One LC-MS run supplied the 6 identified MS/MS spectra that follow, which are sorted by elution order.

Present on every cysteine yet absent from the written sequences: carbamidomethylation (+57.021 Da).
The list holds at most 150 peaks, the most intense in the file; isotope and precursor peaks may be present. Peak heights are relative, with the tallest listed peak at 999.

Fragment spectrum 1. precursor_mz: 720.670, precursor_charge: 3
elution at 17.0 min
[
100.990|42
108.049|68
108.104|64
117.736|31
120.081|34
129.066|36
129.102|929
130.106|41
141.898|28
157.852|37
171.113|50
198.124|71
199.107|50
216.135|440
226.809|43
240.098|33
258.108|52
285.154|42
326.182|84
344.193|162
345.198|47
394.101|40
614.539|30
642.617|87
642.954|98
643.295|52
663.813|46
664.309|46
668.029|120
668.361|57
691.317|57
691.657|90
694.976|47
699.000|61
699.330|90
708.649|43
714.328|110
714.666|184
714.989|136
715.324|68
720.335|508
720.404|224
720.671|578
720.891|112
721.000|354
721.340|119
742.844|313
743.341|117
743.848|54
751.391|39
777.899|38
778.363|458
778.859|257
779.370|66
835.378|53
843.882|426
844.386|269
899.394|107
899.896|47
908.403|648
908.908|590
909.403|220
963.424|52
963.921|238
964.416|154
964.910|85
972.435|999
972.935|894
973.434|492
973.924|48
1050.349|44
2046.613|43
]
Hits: {"SKQEMASASSSQRGRSGSGNF with an M+1 precursor": "strong, 90%"}
Assignments: y13²⁺ at 663.813, y14²⁺ at 699.330, y15²⁺ at 742.844, y16²⁺ at 778.363, y17²⁺ at 843.882, y18²⁺ at 908.403, y19²⁺ at 972.435, b2 at 216.135, b3 at 344.193, y17-NH3²⁺ at 835.378, y18-H2O²⁺ at 899.394, y19-H2O²⁺ at 963.424, y19-NH3²⁺ at 963.921, b2-H2O at 198.124, b2-NH3 at 199.107, b3-H2O at 326.182, precursor-H2O³⁺ at 714.328, precursor-NH3³⁺ at 714.666, precursor³⁺ at 720.335, int(QE-H2O) at 240.098, int(QE) at 258.108, imm(F) at 120.081, b3 13C at 345.198, y13²⁺ 13C at 664.309, precursor³⁺ 13C at 720.671, precursor³⁺ 13C2 at 721.000, precursor³⁺ 13C3 at 721.340, y15²⁺ 13C at 743.341, y15²⁺ 13C2 at 743.848, y16²⁺ 13C at 778.859, y17²⁺ 13C at 844.386, y18-H2O²⁺ 13C at 899.896, y18²⁺ 13C at 908.908, y18²⁺ 13C2 at 909.403, y19-NH3²⁺ 13C at 964.416, y19-NH3²⁺ 13C2 at 964.910, y19²⁺ 13C at 972.935, y19²⁺ 13C2 at 973.434

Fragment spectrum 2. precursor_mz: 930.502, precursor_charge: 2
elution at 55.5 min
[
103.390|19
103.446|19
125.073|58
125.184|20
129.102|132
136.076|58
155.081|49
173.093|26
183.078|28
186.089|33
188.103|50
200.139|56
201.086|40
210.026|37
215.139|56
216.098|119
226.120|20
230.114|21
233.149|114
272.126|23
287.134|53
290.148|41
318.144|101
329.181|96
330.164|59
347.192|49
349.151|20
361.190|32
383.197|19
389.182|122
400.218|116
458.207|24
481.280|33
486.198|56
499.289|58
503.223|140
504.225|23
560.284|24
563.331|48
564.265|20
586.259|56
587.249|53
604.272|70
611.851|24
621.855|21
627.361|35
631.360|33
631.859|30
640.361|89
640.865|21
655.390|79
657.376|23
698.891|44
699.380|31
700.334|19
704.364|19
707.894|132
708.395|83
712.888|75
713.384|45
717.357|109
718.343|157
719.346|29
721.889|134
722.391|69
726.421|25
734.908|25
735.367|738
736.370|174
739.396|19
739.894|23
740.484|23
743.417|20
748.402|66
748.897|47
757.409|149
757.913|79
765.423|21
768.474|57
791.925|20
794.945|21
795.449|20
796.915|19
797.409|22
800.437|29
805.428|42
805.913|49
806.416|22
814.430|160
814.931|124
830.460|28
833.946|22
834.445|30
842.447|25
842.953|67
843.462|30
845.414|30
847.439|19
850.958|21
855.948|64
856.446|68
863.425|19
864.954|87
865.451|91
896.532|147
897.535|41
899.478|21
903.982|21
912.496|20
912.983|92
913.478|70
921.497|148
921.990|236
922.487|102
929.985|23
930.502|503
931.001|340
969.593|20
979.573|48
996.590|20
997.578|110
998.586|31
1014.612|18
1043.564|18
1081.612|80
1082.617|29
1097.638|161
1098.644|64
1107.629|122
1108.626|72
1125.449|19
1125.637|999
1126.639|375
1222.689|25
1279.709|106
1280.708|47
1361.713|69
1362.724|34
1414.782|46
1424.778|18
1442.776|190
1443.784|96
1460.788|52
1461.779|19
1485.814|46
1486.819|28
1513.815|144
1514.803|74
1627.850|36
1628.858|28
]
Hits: {"EAAKVRIQTQPGYANTL": "very strong, 99%"}
Assignments: y2 at 233.149, y3 at 347.192, y7 at 735.367, y8 at 863.425, y12 at 1361.713, y13 at 1460.788, y14²⁺ at 794.945, y15²⁺ at 830.460, b2 at 201.086, b3 at 272.126, b4 at 400.218, b5 at 499.289, b6 at 655.390, b7 at 768.474, b8 at 896.532, b9 at 997.578, b10 at 1125.637, b11 at 1222.689, b11²⁺ at 611.851, b12 at 1279.709, b12²⁺ at 640.361, b13 at 1442.776, b13²⁺ at 721.889, b14 at 1513.815, b14²⁺ at 757.409, b15 at 1627.850, b15²⁺ at 814.430, b16²⁺ at 864.954, y2-H2O at 215.139, y3-H2O at 329.181, y3-NH3 at 330.164, y5-NH3 at 564.265, y7-H2O at 717.357, y7-NH3 at 718.343, y8-H2O at 845.414, b2-H2O at 183.078, b4-NH3 at 383.197, b5-H2O at 481.280, b9-H2O at 979.573, b10-H2O at 1107.629, b12-H2O²⁺ at 631.360, b13-H2O at 1424.778, b13-H2O²⁺ at 712.888, b14-H2O²⁺ at 748.402, b15-H2O²⁺ at 805.428, b15-NH3²⁺ at 805.913, b16-H2O²⁺ at 855.948, a2 at 173.093, a10 at 1097.638, a13 at 1414.782, a14 at 1485.814, precursor-H2O²⁺ at 921.497, precursor-NH3²⁺ at 921.990, precursor²⁺ at 930.502, int(PG) at 155.081, int(AN) at 186.089, int(NT-CO) at 188.103, int(AK) at 200.139, int(NT) at 216.098, int(QP) at 226.120, int(QT) at 230.114, int(ANT) at 287.134, int(PGY) at 318.144, int(YAN) at 349.151, int(PGYA) at 389.182, int(PGYAN) at 503.223, int(PGYANT) at 604.272, imm(Y) at 136.076, int(PGYAN) 13C at 504.225, b12-H2O²⁺ 13C at 631.859, b12²⁺ 13C at 640.865, b13-H2O²⁺ 13C at 713.384, y7-NH3 13C at 719.346, b13²⁺ 13C at 722.391, y7 13C at 736.370, b14²⁺ 13C at 757.913, y14²⁺ 13C at 795.449, b15-NH3²⁺ 13C at 806.416, b15²⁺ 13C at 814.931, b16-H2O²⁺ 13C at 856.446, b16²⁺ 13C at 865.451, b8 13C at 897.535, precursor-NH3²⁺ 13C at 922.487, precursor²⁺ 13C at 931.001, b9 13C at 998.586, a10 13C at 1098.644, b10-H2O 13C at 1108.626, b10 13C at 1126.639, b12 13C at 1280.708, y12 13C at 1362.724, b13 13C at 1443.784, y13 13C at 1461.779, a14 13C at 1486.819, b15 13C at 1628.858

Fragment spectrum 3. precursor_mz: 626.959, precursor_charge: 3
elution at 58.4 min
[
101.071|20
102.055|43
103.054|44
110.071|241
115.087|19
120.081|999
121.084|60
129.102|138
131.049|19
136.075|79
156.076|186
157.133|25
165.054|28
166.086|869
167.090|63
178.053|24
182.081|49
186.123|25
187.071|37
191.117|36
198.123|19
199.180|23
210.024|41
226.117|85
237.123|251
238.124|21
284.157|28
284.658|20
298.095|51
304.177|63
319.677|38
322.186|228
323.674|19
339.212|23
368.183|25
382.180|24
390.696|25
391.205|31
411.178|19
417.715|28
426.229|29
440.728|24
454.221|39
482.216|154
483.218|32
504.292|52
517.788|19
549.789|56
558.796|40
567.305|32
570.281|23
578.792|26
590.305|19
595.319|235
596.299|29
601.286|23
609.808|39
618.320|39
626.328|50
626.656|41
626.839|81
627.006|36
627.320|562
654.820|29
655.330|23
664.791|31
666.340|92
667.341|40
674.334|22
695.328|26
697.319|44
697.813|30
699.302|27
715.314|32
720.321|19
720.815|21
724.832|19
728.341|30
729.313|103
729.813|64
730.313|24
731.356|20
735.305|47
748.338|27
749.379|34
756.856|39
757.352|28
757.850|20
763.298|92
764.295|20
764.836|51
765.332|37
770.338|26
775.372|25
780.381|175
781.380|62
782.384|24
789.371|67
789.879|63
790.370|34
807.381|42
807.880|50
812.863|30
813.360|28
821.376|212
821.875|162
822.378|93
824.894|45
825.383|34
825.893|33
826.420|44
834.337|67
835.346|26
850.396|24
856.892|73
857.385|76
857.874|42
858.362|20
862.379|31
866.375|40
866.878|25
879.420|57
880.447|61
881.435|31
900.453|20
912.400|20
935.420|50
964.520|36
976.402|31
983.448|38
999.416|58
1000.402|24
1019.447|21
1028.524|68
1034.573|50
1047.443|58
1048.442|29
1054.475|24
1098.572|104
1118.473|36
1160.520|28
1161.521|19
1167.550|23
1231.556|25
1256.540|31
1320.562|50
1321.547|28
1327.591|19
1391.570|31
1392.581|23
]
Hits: {"ALHCIANVGSREM(+15.99)GEAF with an M+1 precursor": "very strong, 99%"}
Assignments: y1 at 166.086, y2 at 237.123, y9 at 999.416, b3 at 322.186, b4 at 482.216, b6 at 666.340, b7 at 780.381, b7²⁺ at 390.696, b11²⁺ at 590.305, b12²⁺ at 654.820, b13²⁺ at 728.341, b14²⁺ at 756.856, b15²⁺ at 821.376, b16²⁺ at 856.892, y9-CH4SO at 935.420, y14-NH3²⁺ at 770.338, b3-H2O at 304.177, b7-NH3²⁺ at 382.180, b14-NH3²⁺ at 748.338, b15-NH3²⁺ at 812.863, a2 at 157.133, a4 at 454.221, int(GE) at 187.071, int(HC) at 298.095, int(LHC) at 411.178, imm(E) at 102.055, imm(H) at 110.071, imm(F) at 120.081, imm(F) 13C at 121.084, y1 13C at 167.090, y2 13C at 238.124, b4 13C at 483.218, b6 13C at 667.341, b14²⁺ 13C at 757.352, b14²⁺ 13C2 at 757.850, b7 13C at 781.380, b7 13C2 at 782.384, b15-NH3²⁺ 13C at 813.360, b15²⁺ 13C at 821.875, b15²⁺ 13C2 at 822.378

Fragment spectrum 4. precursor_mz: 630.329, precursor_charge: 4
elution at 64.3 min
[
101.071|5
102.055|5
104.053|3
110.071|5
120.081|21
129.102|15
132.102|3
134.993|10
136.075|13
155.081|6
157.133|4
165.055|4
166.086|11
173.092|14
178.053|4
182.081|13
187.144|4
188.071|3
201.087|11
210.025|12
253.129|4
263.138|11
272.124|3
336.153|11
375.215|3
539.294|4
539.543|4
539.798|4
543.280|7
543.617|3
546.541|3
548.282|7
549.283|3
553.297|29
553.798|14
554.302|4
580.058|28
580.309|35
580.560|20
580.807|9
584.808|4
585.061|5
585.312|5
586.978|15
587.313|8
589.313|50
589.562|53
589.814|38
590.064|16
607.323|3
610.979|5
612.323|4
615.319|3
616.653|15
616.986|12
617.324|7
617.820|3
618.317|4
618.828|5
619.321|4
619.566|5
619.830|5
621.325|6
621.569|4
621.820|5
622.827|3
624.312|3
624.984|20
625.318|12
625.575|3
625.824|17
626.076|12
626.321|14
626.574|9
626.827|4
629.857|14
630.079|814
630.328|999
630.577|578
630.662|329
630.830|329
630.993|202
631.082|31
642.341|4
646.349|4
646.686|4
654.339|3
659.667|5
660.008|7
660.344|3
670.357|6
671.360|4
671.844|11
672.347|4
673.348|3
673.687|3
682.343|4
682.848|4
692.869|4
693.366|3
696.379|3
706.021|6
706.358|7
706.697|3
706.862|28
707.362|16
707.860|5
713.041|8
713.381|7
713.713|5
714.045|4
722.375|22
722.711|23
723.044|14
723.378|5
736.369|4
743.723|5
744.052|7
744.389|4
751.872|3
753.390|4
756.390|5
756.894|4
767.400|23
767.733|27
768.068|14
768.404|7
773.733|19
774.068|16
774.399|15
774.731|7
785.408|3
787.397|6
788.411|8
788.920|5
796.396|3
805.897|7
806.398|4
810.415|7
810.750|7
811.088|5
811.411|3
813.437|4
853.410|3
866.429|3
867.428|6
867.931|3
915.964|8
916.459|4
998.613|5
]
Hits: {"AEALREVSAAREEVPGRRGFPGY with an M+1 precursor": "strong, 90%"}
Assignments: y1 at 182.081, y3 at 336.153, y10²⁺ at 553.297, y12²⁺ at 682.343, y17³⁺ at 616.653, y18³⁺ at 659.667, y21⁴⁺ at 580.058, y22⁴⁺ at 612.323, b2 at 201.087, b3 at 272.124, b6 at 670.357, b12²⁺ at 642.341, b13²⁺ at 706.862, b14²⁺ at 756.390, y13-NH3²⁺ at 751.872, y14-NH3²⁺ at 787.397, y16-NH3²⁺ at 866.429, y17-NH3²⁺ at 915.964, b15-NH3²⁺ at 796.396, a2 at 173.092, precursor-H2O⁴⁺ at 625.575, precursor-NH3⁴⁺ at 625.824, precursor⁴⁺ at 630.079, imm(E) at 102.055, imm(F) at 120.081, imm(Y) at 136.075, y10²⁺ 13C at 553.798, y10²⁺ 13C2 at 554.302, y21⁴⁺ 13C at 580.309, y21⁴⁺ 13C2 at 580.560, y21⁴⁺ 13C3 at 580.807, y17³⁺ 13C at 616.986, y17³⁺ 13C2 at 617.324, precursor-NH3⁴⁺ 13C at 626.076, precursor-NH3⁴⁺ 13C2 at 626.321, precursor-NH3⁴⁺ 13C3 at 626.574, precursor⁴⁺ 13C at 630.328, precursor⁴⁺ 13C2 at 630.577, precursor⁴⁺ 13C3 at 630.830, b6 13C at 671.360, y12²⁺ 13C at 682.848, b13²⁺ 13C at 707.362, b13²⁺ 13C2 at 707.860, b14²⁺ 13C at 756.894, y17-NH3²⁺ 13C at 916.459

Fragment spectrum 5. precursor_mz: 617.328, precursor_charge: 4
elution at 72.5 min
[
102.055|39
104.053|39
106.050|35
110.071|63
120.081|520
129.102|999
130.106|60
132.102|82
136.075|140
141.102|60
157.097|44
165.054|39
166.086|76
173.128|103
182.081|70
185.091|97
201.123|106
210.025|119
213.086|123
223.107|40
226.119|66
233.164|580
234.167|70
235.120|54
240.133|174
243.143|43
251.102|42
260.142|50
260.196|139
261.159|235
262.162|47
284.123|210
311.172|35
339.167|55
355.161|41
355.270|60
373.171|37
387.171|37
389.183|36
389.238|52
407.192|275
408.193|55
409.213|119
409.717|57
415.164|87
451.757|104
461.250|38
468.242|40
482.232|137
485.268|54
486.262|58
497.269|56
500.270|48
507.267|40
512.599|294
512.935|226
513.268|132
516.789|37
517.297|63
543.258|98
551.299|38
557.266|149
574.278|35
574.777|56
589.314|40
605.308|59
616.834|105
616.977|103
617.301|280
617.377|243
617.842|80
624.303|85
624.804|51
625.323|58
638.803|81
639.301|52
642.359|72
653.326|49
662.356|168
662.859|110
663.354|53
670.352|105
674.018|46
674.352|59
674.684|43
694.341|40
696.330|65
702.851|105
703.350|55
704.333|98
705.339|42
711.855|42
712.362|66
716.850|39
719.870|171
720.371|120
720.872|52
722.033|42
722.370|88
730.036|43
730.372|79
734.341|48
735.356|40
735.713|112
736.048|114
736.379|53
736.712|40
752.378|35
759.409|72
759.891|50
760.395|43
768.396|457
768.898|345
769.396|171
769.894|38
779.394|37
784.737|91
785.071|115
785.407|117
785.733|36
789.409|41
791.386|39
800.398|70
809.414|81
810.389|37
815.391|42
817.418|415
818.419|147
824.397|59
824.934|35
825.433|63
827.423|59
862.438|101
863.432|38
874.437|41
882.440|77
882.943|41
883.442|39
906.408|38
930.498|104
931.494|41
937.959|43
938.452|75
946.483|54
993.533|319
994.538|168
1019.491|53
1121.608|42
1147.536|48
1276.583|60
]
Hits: {"IFANKQDLPDAMKPHEIQEKL with an M+1 precursor": "very strong, 99%"}
Assignments: y1 at 132.102, y2 at 260.196, y3 at 389.238, y4 at 517.297, y8 at 993.533, y8²⁺ at 497.269, y11²⁺ at 662.356, y12²⁺ at 719.870, y13²⁺ at 768.396, y13³⁺ at 512.599, y14²⁺ at 824.934, y16²⁺ at 946.483, y17³⁺ at 674.018, y19³⁺ at 735.713, y20³⁺ at 784.737, b2 at 261.159, b7 at 817.418, b7²⁺ at 409.213, b8 at 930.498, y4-NH3 at 500.270, y16-NH3²⁺ at 937.959, b7-NH3 at 800.398, a2 at 233.164, int(PD-CO) at 185.091, int(PD) at 213.086, int(PH) at 235.120, int(NK) at 243.143, int(MK) at 260.142, int(PDA) at 284.123, int(PDAM) at 415.164, int(FANK) at 461.250, int(KQDL) at 485.268, int(PDAMK) at 543.258, int(PHEIQE) at 734.341, imm(E) at 102.055, imm(M) at 104.053, imm(H) at 110.071, imm(F) at 120.081, a2 13C at 234.167, b2 13C at 262.162, b7²⁺ 13C at 409.717, y13³⁺ 13C at 512.935, y13³⁺ 13C2 at 513.268, y11²⁺ 13C at 662.859, y17³⁺ 13C at 674.352, y17³⁺ 13C2 at 674.684, y12²⁺ 13C at 720.371, y12²⁺ 13C2 at 720.872, y19³⁺ 13C at 736.048, y19³⁺ 13C2 at 736.379, y19³⁺ 13C3 at 736.712, y13²⁺ 13C at 768.898, y13²⁺ 13C2 at 769.396, y13²⁺ 13C3 at 769.894, y20³⁺ 13C at 785.071, y20³⁺ 13C2 at 785.407, b7 13C at 818.419, y14²⁺ 13C at 825.433, b8 13C at 931.494, y8 13C at 994.538

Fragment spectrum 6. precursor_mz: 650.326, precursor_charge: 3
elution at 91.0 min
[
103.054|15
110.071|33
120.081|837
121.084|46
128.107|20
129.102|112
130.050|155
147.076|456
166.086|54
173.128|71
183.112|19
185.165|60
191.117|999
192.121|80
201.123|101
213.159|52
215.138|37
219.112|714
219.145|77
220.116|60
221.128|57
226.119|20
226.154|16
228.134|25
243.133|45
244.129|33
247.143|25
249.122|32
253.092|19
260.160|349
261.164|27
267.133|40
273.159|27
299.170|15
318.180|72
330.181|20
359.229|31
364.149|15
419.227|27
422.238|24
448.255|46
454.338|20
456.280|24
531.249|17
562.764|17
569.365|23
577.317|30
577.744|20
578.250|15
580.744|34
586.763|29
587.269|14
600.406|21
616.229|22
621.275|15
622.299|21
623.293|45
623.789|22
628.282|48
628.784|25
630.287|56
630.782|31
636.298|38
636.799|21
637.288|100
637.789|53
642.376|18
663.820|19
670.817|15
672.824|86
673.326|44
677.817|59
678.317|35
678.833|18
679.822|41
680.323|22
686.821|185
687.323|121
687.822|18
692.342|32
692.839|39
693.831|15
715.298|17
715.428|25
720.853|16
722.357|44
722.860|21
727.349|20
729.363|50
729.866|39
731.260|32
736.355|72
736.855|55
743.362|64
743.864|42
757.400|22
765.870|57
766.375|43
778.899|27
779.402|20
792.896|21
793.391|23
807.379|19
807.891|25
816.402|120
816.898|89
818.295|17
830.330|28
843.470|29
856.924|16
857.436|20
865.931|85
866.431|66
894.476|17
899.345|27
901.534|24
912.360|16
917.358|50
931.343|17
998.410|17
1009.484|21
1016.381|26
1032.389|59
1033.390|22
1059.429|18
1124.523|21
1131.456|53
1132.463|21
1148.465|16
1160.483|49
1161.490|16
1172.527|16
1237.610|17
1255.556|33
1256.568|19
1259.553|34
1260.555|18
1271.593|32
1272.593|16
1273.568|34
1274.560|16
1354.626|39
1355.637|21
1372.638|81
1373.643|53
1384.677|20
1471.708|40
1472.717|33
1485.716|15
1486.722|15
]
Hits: {"AFVTFDDHDSVDKIVIQ": "very strong, 99%"}
Assignments: y1 at 147.076, y2 at 260.160, y3 at 359.229, y5 at 600.406, y6 at 715.428, y8 at 901.534, y10²⁺ at 577.317, y12²⁺ at 692.342, y13²⁺ at 765.870, y14²⁺ at 816.402, y15²⁺ at 865.931, b2 at 219.112, b3 at 318.180, b4 at 419.227, y1-NH3 at 130.050, y2-NH3 at 243.133, y14-NH3²⁺ at 807.891, y15-H2O²⁺ at 856.924, a2 at 191.117, int(VT-CO) at 173.128, int(VT-H2O) at 183.112, int(IV-CO) at 185.165, int(VT) at 201.123, int(IV) at 213.159, int(TF-CO) at 221.128, int(DK) at 244.129, int(FV) at 247.143, int(TF) at 249.122, int(DH) at 253.092, int(TFD) at 364.149, int(KIVI) at 454.338, int(VDKI) at 456.280, imm(H) at 110.071, imm(F) at 120.081, imm(F) 13C at 121.084, a2 13C at 192.121, b2 13C at 220.116, y2 13C at 261.164, y12²⁺ 13C at 692.839, y13²⁺ 13C at 766.375, y14²⁺ 13C at 816.898, y15²⁺ 13C at 866.431

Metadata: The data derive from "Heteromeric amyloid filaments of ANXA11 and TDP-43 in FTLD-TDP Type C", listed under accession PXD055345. In terms of species, the sample is from Homo sapiens. Sample details: material: prefrontal cortex, sarkosyl-insoluble filament extract; clinical group: FTLD-TDP type C; extract: sarkosyl-insoluble, chymotrypsin digest; fraction: 4. Cleavage enzyme: chymotrypsin. Peptides were fragmented with HCD and the spectra were recorded on Q Exactive Plus.